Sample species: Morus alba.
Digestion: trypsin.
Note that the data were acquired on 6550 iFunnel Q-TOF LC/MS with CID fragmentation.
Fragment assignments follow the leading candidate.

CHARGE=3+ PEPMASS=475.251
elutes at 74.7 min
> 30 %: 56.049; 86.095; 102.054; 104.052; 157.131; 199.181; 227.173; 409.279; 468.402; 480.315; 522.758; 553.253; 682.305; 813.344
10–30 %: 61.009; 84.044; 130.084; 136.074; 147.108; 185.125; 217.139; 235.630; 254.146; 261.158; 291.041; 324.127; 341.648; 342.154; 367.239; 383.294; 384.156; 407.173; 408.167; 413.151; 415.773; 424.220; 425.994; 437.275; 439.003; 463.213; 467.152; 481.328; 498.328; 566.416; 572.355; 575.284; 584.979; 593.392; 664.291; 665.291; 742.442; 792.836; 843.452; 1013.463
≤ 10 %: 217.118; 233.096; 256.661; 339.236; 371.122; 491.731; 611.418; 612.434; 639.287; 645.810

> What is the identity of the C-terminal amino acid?
It is lysine (K).

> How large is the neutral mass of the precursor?
The m/z less the proton mass (1.00728), all multiplied by 3, is 1422.731 Da.

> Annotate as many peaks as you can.
84.04 immonium E-H2O
86.10 immonium L/I
102.05 immonium E
104.05 immonium M
130.08 y1-NH3
136.07 immonium Y
199.18 a2
227.17 b2
261.16 y2
407.17 y6++
424.22 y3
480.32 b5-H2O
498.33 b5
553.25 y4
593.39 b6-H2O
611.42 b6
664.29 y5-H2O
682.31 y5
742.44 b7
813.34 y6
1013.46 y8

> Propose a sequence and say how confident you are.
ILIASIMEEYNK
Probability correct: 0.90